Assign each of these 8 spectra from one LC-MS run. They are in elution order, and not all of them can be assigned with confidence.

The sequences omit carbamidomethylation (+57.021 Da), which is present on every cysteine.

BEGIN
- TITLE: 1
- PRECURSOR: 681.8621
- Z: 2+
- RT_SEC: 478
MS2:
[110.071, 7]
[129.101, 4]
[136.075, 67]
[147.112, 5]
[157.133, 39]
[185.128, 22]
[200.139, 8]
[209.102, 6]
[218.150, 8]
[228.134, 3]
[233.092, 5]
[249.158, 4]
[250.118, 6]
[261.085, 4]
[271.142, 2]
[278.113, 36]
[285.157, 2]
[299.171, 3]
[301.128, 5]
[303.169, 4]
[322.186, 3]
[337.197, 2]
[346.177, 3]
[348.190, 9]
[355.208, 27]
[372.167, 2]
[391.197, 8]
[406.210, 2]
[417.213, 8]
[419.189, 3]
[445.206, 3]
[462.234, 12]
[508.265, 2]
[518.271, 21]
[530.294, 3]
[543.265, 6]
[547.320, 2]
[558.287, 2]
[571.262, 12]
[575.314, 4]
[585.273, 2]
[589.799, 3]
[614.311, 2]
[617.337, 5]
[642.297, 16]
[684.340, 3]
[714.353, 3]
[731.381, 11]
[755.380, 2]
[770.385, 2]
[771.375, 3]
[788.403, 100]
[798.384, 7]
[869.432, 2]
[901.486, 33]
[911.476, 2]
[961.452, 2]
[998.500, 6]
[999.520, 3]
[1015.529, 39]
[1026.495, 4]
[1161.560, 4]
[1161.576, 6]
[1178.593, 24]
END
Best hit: ALYNIGNVYHAK
Est. probability: 0.50
Other possibilities: ALYNLGNVYHAK (prob. 0.50)
What each peak is for the first candidate: y1 at 147.11, y2 at 218.15, y3 at 355.21, y4 at 518.27, y5 at 617.34, y6 at 731.38, y7 at 788.40, y8 at 901.49, y9 at 1015.53, y9(2+) at 508.27, y10 at 1178.59, y10(2+) at 589.80, b2 at 185.13, b3 at 348.19, b4 at 462.23, b5 at 575.31, y1-H2O at 129.10, y2-H2O at 200.14, y3-H2O at 337.20, y6-NH3 at 714.35, y7-NH3 at 771.38, y9-NH3 at 998.50, y10-NH3 at 1161.58, b4-NH3 at 445.21, b5-NH3 at 558.29, a2 at 157.13, a5 at 547.32, int(HA) at 209.10, int(NI) at 228.13, int(YN-CO) at 250.12, int(GNV) at 271.14, int(YN) at 278.11, int(NIG) at 285.16, int(YH) at 301.13, int(YHA) at 372.17, int(LYN) at 391.20, Imm-H at 110.07, Imm-Y at 136.08

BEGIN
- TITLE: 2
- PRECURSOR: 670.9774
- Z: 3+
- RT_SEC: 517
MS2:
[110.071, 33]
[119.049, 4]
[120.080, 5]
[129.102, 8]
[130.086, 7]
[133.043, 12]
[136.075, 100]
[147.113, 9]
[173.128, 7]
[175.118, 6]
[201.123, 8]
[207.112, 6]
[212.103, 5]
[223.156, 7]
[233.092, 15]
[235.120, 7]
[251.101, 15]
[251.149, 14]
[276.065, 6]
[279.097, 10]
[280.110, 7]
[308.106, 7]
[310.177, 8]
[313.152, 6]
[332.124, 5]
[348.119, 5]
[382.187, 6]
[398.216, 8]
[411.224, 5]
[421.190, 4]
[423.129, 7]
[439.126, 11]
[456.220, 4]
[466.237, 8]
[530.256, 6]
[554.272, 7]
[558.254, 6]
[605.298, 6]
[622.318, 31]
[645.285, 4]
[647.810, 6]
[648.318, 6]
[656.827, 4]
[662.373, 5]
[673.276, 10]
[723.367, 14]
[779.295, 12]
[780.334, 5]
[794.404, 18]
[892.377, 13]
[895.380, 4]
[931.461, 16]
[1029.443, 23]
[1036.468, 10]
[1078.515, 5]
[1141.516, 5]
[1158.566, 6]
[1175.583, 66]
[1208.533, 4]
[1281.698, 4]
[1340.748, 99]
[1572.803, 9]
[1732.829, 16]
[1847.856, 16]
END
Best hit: YDCFLHPFHATPNTYK
Est. probability: 0.99
Chemical formula: C94H127N23O25S | Intensity explained: 64%
What each peak is: y1 at 147.11, y2 at 310.18, y3 at 411.22, y5 at 622.32, y6 at 723.37, y7 at 794.40, y8 at 931.46, y8(2+) at 466.24, y10 at 1175.58, y11(2+) at 656.83, y13 at 1572.80, y14 at 1732.83, y15 at 1847.86, b2 at 279.10, b3 at 439.13, y1-H2O at 129.10, y1-NH3 at 130.09, y5-NH3 at 605.30, y10-NH3 at 1158.57, y11-NH3(2+) at 648.32, a2 at 251.10, int(PN) at 212.10, int(LH-CO) at 223.16, int(HP) at 235.12, int(LH) at 251.15, int(DC) at 276.07, int(CF-CO) at 280.11, int(CF) at 308.11, int(TPN) at 313.15, int(HPF) at 382.19, int(FLH) at 398.22, int(CFL) at 421.19, int(PFHAT) at 554.27, Imm-H at 110.07, Imm-F at 120.08, Imm-C(cam) at 133.04, Imm-Y at 136.08

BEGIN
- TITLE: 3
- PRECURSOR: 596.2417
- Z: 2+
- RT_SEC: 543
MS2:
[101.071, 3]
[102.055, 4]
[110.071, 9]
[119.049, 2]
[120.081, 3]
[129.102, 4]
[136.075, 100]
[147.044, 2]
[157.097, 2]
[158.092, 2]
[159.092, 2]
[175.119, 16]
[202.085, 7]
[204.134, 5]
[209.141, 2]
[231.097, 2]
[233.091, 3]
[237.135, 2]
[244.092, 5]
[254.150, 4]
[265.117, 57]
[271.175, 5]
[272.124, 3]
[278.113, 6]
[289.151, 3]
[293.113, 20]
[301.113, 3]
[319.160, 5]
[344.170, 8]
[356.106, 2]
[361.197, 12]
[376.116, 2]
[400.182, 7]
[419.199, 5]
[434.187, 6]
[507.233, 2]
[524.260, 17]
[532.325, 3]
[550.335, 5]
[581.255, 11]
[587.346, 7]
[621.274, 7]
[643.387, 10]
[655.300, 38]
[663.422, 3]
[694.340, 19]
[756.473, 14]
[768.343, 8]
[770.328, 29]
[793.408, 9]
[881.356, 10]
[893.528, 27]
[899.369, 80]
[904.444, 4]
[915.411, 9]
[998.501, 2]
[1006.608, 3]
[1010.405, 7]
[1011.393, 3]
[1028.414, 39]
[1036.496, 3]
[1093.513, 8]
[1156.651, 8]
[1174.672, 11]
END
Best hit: YEEDMYWR
Est. probability: 0.99
Chemical formula: C54H70N12O17S | Intensity explained: 62%
What each peak is: y1 at 175.12, y2 at 361.20, y3 at 524.26, y4 at 655.30, y5 at 770.33, y6 at 899.37, y7 at 1028.41, b2 at 293.11, y1-NH3 at 158.09, y2-NH3 at 344.17, y3-NH3 at 507.23, y6-H2O at 881.36, y7-H2O at 1010.41, y7-NH3 at 1011.39, a2 at 265.12, int(EDM) at 376.12, Imm-E at 102.06, Imm-Y at 136.08, Imm-W at 159.09

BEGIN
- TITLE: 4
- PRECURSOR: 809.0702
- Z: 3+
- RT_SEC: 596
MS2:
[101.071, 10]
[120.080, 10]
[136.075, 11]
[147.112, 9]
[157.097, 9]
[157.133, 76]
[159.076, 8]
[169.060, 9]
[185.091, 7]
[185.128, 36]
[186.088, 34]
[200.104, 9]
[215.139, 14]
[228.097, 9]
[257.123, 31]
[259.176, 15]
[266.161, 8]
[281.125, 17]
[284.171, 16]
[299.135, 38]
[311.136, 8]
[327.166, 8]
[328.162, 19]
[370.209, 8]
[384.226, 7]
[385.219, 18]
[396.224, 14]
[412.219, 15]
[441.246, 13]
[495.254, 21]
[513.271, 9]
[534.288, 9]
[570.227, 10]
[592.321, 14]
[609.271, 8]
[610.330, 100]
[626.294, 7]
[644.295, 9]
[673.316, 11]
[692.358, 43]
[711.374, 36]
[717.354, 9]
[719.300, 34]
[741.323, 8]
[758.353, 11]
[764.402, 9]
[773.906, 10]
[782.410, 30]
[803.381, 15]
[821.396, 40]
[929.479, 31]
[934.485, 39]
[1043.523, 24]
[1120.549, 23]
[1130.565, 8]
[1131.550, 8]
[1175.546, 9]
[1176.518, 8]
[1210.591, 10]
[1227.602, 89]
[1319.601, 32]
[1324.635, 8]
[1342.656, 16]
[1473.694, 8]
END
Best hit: AIGQAPSNLTMNPSNFATPQTHK
Est. probability: 0.99
Chemical formula: C104H165N31O34S | Intensity explained: 63%
What each peak is: y1 at 147.11, y2 at 284.17, y3 at 385.22, y4 at 513.27, y5 at 610.33, y6 at 711.37, y7 at 782.41, y8 at 929.48, y9 at 1043.52, y10 at 1130.57, y11 at 1227.60, b2 at 185.13, b4 at 370.21, b5 at 441.25, y2-H2O at 266.16, y5-H2O at 592.32, y7-H2O at 764.40, y11-NH3 at 1210.59, y12-NH3 at 1324.64, b22-NH3(2+) at 1131.55, a2 at 157.13, p-NH3(3+) at 803.38, int(PS-CO) at 157.10, int(PS) at 185.09, int(GQ) at 186.09, int(QA) at 200.10, int(LT) at 215.14, int(GQA) at 257.12, int(PSN-H2O) at 281.13, int(PSN) at 299.14, int(TPQ) at 327.17, int(PSNL) at 412.22, Imm-Q at 101.07, Imm-F at 120.08

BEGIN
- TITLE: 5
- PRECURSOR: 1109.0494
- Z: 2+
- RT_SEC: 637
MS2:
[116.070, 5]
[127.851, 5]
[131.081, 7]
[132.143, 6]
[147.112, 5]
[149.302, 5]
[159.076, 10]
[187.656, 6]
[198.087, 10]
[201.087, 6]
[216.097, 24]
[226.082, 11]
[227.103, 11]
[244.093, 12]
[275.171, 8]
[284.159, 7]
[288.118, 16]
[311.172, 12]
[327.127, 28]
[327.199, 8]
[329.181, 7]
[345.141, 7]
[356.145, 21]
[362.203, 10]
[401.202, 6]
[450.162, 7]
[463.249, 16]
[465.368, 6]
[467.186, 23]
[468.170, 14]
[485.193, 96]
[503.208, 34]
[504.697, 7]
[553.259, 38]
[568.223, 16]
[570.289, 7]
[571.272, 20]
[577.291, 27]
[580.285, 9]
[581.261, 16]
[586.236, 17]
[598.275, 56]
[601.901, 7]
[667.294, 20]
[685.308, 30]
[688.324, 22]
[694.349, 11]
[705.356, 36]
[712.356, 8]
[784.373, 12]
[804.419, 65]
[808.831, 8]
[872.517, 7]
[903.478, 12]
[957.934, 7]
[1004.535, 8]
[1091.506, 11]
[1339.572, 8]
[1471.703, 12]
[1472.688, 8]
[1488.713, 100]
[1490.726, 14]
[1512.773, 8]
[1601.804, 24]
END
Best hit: SAENTILPEEETVVQNTSAGK
Est. probability: 0.99
Chemical formula: C92H153N25O38 | Intensity explained: 66%
What each peak is: y1 at 147.11, y3 at 275.17, y4 at 362.20, y5 at 463.25, y6 at 577.29, y7 at 705.36, y8 at 804.42, y10 at 1004.54, y14 at 1488.71, y15 at 1601.80, b2 at 159.08, b3 at 288.12, b5 at 503.21, y7-NH3 at 688.32, b5-H2O at 485.19, b6-H2O at 598.28, b7-NH3 at 712.36, a2 at 131.08, int(NT-H2O) at 198.09, int(AE) at 201.09, int(NT) at 216.10, int(EN-H2O) at 226.08, int(PE) at 227.10, int(EN) at 244.09, int(NTI-H2O) at 311.17, int(ENT-H2O) at 327.13, int(VVQ) at 327.20, int(NTI) at 329.18, int(ENT) at 345.14, int(PEE) at 356.15, int(PEEET) at 586.24

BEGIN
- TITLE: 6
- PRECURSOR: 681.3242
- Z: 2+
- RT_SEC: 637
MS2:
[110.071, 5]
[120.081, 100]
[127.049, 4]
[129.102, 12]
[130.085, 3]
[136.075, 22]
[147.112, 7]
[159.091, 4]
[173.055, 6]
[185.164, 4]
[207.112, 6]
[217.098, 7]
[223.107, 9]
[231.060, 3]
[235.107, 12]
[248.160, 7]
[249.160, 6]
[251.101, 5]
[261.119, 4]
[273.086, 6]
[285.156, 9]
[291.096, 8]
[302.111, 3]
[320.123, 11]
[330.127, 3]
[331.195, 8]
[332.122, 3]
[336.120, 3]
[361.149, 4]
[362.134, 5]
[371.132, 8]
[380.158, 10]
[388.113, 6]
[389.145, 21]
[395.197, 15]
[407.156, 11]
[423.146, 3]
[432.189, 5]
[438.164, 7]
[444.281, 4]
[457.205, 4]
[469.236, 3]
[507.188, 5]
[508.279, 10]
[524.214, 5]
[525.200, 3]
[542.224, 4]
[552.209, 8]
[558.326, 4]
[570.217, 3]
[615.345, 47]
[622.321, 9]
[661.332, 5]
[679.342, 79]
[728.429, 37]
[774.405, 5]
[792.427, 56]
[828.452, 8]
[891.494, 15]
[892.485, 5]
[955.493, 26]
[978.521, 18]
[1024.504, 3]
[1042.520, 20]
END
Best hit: GDFSYIGNLM[+15.9949]TK
Est. probability: 0.99
Chemical formula: C60H92N14O20S | Intensity explained: 82%
What each peak is: y1 at 147.11, y2 at 248.16, y3 at 395.20, y4 at 508.28, y5 at 622.32, y6 at 679.34, y7 at 792.43, y8 at 955.49, y9 at 1042.52, b2 at 173.06, b3 at 320.12, b4 at 407.16, b5 at 570.22, y1-H2O at 129.10, y1-NH3 at 130.09, y3-CH4SO at 331.20, y4-CH4SO at 444.28, y5-CH4SO at 558.33, y6-CH4SO at 615.35, y6-H2O at 661.33, y7-CH4SO at 728.43, y8-CH4SO at 891.49, y9-CH4SO at 978.52, y9-H2O at 1024.50, b3-H2O at 302.11, b4-H2O at 389.15, b5-H2O at 552.21, a5 at 542.22, int(FS-CO) at 207.11, int(FS-H2O) at 217.10, int(SY-CO) at 223.11, int(FS) at 235.11, int(SY) at 251.10, int(IGN) at 285.16, int(GNLM[+15.9949]) at 432.19, Imm-F at 120.08, Imm-Y at 136.08

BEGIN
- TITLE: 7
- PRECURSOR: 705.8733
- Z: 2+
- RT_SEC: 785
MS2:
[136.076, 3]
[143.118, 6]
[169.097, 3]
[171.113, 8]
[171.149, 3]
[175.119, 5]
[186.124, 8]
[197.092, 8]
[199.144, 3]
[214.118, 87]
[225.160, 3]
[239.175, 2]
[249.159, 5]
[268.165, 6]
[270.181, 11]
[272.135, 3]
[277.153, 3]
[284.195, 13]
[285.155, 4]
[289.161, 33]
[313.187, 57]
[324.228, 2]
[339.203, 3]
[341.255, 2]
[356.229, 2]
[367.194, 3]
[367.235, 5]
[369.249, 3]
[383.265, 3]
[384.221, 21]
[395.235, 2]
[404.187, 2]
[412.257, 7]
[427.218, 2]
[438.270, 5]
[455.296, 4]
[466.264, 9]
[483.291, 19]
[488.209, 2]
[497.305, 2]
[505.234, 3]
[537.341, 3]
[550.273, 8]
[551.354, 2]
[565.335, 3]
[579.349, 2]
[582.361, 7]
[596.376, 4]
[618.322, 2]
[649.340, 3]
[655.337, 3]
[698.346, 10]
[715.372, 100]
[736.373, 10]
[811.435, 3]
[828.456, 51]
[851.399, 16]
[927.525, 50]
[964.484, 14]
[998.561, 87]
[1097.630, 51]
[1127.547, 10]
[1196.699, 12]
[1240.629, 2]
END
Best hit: GILYIDSVGFNGR
Est. probability: 0.85
Chemical formula: C64H99N17O19 | Intensity explained: 12%
What each peak is: y1 at 175.12, y5 at 550.27, y6 at 649.34, y7 at 736.37, y8 at 851.40, y9 at 964.48, y10 at 1127.55, y11 at 1240.63, b2 at 171.11, b3 at 284.20, a2 at 143.12, Imm-Y at 136.08

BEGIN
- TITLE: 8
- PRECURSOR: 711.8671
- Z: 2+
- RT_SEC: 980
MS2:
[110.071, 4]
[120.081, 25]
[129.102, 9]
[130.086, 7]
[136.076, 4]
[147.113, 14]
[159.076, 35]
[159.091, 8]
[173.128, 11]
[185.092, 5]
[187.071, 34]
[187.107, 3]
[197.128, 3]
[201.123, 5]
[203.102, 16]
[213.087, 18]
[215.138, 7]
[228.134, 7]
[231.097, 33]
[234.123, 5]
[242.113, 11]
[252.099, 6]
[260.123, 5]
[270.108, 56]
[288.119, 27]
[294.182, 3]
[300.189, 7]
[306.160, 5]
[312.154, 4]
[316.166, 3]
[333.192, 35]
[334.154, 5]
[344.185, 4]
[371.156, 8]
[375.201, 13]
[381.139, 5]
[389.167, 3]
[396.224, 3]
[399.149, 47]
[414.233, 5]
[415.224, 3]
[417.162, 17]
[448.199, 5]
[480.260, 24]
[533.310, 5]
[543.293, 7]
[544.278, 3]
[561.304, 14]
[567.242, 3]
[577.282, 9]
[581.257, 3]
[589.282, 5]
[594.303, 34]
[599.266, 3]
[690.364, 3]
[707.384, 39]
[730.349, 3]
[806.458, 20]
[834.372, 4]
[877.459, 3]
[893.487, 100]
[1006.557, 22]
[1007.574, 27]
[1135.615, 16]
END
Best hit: DATEISVLNFWK
Est. probability: 0.99
Chemical formula: C66H99N15O20 | Intensity explained: 79%
What each peak is: y1 at 147.11, y2 at 333.19, y3 at 480.26, y4 at 594.30, y5 at 707.38, y6 at 806.46, y7 at 893.49, y9 at 1135.62, b2 at 187.07, b3 at 288.12, b4 at 417.16, y1-H2O at 129.10, y1-NH3 at 130.09, y2-NH3 at 316.17, y4-NH3 at 577.28, y5-NH3 at 690.36, b3-H2O at 270.11, b4-H2O at 399.15, b6-H2O at 599.27, a2 at 159.08, a3 at 260.12, a4 at 389.17, int(IS-CO) at 173.13, int(SV) at 187.11, int(IS) at 201.12, int(TE-CO) at 203.10, int(TE-H2O) at 213.09, int(LN) at 228.13, int(TE) at 231.10, int(FW-CO) at 306.16, int(FW) at 334.15, int(LNF) at 375.20, int(SVLN) at 414.23, int(NFW) at 448.20, Imm-F at 120.08, Imm-W at 159.09

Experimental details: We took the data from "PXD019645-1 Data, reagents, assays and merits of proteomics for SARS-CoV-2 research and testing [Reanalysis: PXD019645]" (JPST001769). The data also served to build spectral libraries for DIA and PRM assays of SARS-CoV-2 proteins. The peptides result from digestion with trypsin. Instrument of acquisition: Orbitrap Fusion Lumos.